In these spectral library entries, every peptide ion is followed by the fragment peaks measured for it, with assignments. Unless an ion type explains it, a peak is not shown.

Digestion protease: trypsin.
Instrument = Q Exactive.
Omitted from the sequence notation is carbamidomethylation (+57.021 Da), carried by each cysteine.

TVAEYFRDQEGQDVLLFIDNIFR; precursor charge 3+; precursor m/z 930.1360
158.093 40 y1-NH3
171.113 31 VA internal
173.092 35 AE-CO internal
173.129 608 a2
175.119 160 y1
183.113 37 b2-H2O
187.108 66 DV-CO internal
199.180 39 LL-CO internal
200.139 44 NI-CO internal
201.087 90 AE internal
201.124 340 b2
215.103 57 DV internal
227.175 41 LL internal
228.135 46 NI internal
230.078 37 DN internal
233.165 117 LF-CO internal
244.092 57 DQ internal
261.160 67 LF internal
272.160 105 b3
301.114 65 GQD internal
305.161 77 y2-NH3
322.188 75 y2
343.161 75 QDV internal
364.150 36 AEY internal
401.205 78 b4
435.272 34 y3
532.289 50 y4-NH3
549.315 682 y4
664.341 291 y5
777.427 463 y6
867.432 53 b7
924.494 999 y7
982.466 83 b8
1037.579 688 y8
1110.506 70 b9
1150.660 532 y9
1239.553 85 b10
1249.723 72 y10
1364.745 47 y11
1539.670 101 b13
2588.257 55 y21
Confidence: confident, 99%

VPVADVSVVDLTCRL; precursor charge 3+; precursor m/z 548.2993
169.097 53 VS-H2O internal
169.134 338 a2
187.108 112 VS internal
197.129 343 b2
201.123 187 DL-CO internal
215.102 121 DV internal
229.118 48 DL internal
262.086 61 TC internal
268.165 305 PVA internal
271.177 57 y2-NH3
286.139 60 VAD internal
296.198 33 b3
367.235 47 b4
383.192 989 PVAD internal
418.184 43 TCR internal
431.209 46 y3-NH3
448.233 386 y3
464.250 62 b5-H2O
482.263 597 b5
531.268 52 y4-H2O
532.260 45 y4-NH3
553.336 57 a6
569.294 47 PVADVS internal
581.329 137 b6
640.369 44 a7
650.350 443 b7-H2O
662.366 792 y5
668.356 79 b7
749.417 77 b8-H2O
777.391 999 y6
876.461 187 y7
Confidence: confident, 99%